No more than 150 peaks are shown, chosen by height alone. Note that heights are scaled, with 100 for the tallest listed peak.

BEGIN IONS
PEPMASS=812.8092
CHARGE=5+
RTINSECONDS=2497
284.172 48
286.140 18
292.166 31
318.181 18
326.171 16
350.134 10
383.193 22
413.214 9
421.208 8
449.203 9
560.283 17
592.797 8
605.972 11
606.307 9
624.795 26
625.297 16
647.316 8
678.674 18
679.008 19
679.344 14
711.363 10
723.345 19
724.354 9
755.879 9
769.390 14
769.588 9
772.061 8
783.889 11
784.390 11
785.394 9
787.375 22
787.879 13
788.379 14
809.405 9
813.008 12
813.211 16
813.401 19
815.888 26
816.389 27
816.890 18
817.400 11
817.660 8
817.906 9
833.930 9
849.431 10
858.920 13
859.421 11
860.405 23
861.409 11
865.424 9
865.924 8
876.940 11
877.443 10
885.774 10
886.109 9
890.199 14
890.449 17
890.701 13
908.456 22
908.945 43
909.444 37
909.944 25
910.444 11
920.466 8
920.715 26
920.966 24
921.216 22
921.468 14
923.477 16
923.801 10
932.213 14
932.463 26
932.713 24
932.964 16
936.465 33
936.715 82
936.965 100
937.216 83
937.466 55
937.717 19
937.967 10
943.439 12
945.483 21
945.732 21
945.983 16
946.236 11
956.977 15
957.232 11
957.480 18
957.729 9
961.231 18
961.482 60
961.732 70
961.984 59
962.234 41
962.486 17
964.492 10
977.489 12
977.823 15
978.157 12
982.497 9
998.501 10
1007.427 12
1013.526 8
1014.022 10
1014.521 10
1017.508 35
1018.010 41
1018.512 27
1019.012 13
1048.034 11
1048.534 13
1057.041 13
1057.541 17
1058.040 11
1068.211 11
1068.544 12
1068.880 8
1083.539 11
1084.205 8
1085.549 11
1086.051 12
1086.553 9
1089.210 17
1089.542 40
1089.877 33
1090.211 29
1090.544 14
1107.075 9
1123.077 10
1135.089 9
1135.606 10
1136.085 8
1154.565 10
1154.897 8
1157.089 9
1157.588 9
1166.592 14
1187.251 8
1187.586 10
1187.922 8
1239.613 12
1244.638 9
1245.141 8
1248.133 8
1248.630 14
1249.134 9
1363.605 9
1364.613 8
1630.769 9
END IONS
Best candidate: AFVGEYKPTHYLLDRENPISVGPLDLQM[Oxidation]HYFEHK - very strong, 99%
Chemical formula: C187H275N47O53S | Precursor error: +2.6 ppm | Explained intensity: 37% | Backbone bonds with an ion: 17 of 33 | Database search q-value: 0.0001 | Protein: Pyruvate flavodoxin/ferredoxin oxidoreductase domain protein (Cthe_2392, A3DI15) | Protein positions: 189-222 | Organism: Acetivibrio thermocellus | Observed mass: 4059.010 Da
Assigned peaks: 284.172 (y_2); 908.945 (y_15^2); 1018.010 (b_17^2+i); 1089.542 (y_27^3+i); 909.444 (y_15^2+i); 1017.508 (b_17^2); 1089.877 (y_27^3+2i); 1090.211 (y_27^3+3i); 816.389 (y_13^2+i); 1018.512 (b_17^2+2i); 815.888 (y_13^2); 624.795 (y_9^2); 909.944 (y_15^2+2i); 860.405 (y_6); 383.193 (internal-GPLD); 787.375 (y_12^2); 679.008 (b_17^3+i); 723.345 (y_5); 816.890 (y_13^2+2i); 286.140 (internal-VGE); 318.181 (b_3); 678.674 (b_17^3); 1089.210 (y_27^3); 560.283 (y_4); 625.297 (y_9^2+i); 326.171 (internal-PLD); 977.823 (y_24^3+i); 788.379 (y_12^2+2i); 679.344 (b_17^3+2i); 1019.012 (b_17^2+3i); 787.879 (y_12^2+i); 943.439 (y_7-CH4SO); 977.489 (y_24^3); 978.157 (y_24^3+2i); 910.444 (y_15^2+3i); 784.390 (y_13-CH4SO^2+i); 783.889 (y_13-CH4SO^2); 861.409 (y_6+i); 876.940 (y_15-CH4SO^2); 350.134 (internal-GEY); 877.443 (y_15-CH4SO^2+i); 449.203 (internal-VGEY); 724.354 (y_5+i); 1157.588 (b_20-H2O^2+i); 1363.605 (y_10); 413.214 (y_3); 809.405 (y_20^3); 1630.769 (y_13); 1157.089 (b_20-H2O^2); 865.424 (y_14^2); 421.208 (internal-EYK); 865.924 (y_14^2+i); 647.316 (b_11^2); 592.797 (y_9-CH4SO^2); 1364.613 (y_10+i)

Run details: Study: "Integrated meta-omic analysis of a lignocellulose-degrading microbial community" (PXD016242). Experimental condition: organism: SEM1b microbial consortium (Ruminiclostridium thermocellum, Coprothermobacter proteolyticus, Methanothermobacter thermautotrophicus and others); material: cells from culture; medium: spruce cellulose medium; time: 23 h. Protease for the digest: trypsin. Acquisition details: instrument Q Exactive, fragmentation HCD.